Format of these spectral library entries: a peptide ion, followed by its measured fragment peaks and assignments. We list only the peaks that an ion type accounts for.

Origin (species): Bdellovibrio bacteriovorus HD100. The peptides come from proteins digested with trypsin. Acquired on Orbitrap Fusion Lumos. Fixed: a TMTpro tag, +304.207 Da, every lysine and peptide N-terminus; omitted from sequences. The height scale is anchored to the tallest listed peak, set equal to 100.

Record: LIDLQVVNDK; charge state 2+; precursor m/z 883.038
(305.215, 34.6%) = cleaved tag
(418.299, 76.7%) = b1
(451.320, 100.0%) = y1
(531.380, 35.0%) = b2
(646.409, 72.2%) = b3
(680.391, 43.7%) = y3
(759.496, 32.3%) = b4
(779.457, 37.0%) = y4
(878.524, 26.9%) = y5
(887.558, 43.4%) = b5
(986.623, 39.3%) = b6
(1006.586, 22.7%) = y6
(1085.687, 35.4%) = b7
(1234.699, 23.1%) = y8
(1314.761, 29.0%) = b9
Reliability: 99%

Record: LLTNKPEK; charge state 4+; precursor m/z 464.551
(216.097, 5.5%) = int(TN)
(227.103, 9.0%) = int(PE)
(305.214, 89.0%) = cleaved tag
(339.212, 57.9%) = y3(2+)
(390.304, 20.9%) = a1
(418.299, 100.0%) = b1
(451.320, 68.0%) = y1
(531.383, 58.8%) = b2
(547.352, 11.0%) = int(NK)
(555.363, 9.0%) = y4(2+)
(562.351, 17.8%) = y2-H2O
(580.363, 56.3%) = y2
(589.892, 32.2%) = b5(2+)
(614.421, 29.7%) = b3-H2O
(632.431, 28.8%) = b3
(648.399, 5.8%) = int(TNK)
(677.415, 75.4%) = y3
(746.471, 9.6%) = b4
Reliability: 99%

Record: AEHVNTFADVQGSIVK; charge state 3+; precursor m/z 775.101
(305.214, 5.0%) = cleaved tag
(321.679, 24.4%) = b3(2+)
(371.213, 16.1%) = b4(2+)
(428.235, 30.9%) = b5(2+)
(451.319, 40.5%) = y1
(469.753, 48.1%) = b6-H2O(2+)
(478.758, 25.7%) = b6(2+)
(505.293, 12.6%) = b2
(543.287, 13.4%) = b7-H2O(2+)
(550.387, 36.8%) = y2
(552.290, 9.5%) = b7(2+)
(587.810, 14.3%) = b8(2+)
(636.316, 7.2%) = b9-H2O(2+)
(636.812, 11.4%) = b9-NH3(2+)
(642.352, 24.8%) = b3
(645.324, 100.0%) = b9(2+)
(663.471, 9.8%) = y3
(694.859, 12.7%) = b10(2+)
(741.420, 14.5%) = b4
(750.503, 9.9%) = y4
(758.886, 4.8%) = b11(2+)
(807.524, 29.3%) = y5
(855.456, 5.8%) = b5
(918.557, 8.1%) = y6-NH3
(935.581, 13.0%) = y6
(1289.641, 5.3%) = b9
Reliability: 99%